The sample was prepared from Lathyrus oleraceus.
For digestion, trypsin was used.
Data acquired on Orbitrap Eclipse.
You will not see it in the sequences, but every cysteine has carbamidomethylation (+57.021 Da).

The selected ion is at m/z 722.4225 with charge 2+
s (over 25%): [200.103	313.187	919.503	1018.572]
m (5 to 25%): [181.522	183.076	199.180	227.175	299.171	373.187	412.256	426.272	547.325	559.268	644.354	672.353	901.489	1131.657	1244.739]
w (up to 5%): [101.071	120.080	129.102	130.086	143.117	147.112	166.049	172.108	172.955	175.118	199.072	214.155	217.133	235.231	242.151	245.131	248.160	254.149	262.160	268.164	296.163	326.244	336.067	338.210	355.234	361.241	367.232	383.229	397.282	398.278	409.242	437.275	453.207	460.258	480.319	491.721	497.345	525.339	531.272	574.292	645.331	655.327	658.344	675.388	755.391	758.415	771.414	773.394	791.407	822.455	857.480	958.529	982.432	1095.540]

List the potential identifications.
AQLLVPFQWLTK
Confidence in the match: 0.99

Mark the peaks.
  919.50 y7
  313.19 b3
  200.10 b2
  1018.57 y8
  183.08 b2-NH3
  1131.66 y9
  373.19 internal PFQ
  426.27 b4
  672.35 internal PFQWL
  1244.74 y10
  559.27 internal PFQW
  227.18 internal LL
  547.33 y4
  199.18 internal LL-CO
  901.49 y7-H2O
  460.26 y7++
  675.39 y5
  398.28 a4
  822.46 y6
  326.24 internal LLV
  773.39 internal PFQWLT
  296.16 b3-NH3
  525.34 b5
  120.08 F immonium
  355.23 internal QLL
  129.10 y1-H2O
  361.24 y3
  217.13 internal PF-CO
  147.11 y1
  409.24 b4-NH3
  214.16 internal QL-CO
  497.35 a5
  248.16 y2
  242.15 internal QL
  130.09 y1-NH3
  245.13 internal PF
  101.07 Q immonium
  172.11 a2
Probably co-isolated: HLSDPFGNNLLTVIAGNVER (3+, m/z 722.72): y1 175.12, b4 453.21, y5 574.29, y6 645.33, y7 758.42, y8 857.48, y9 958.53, b9 982.43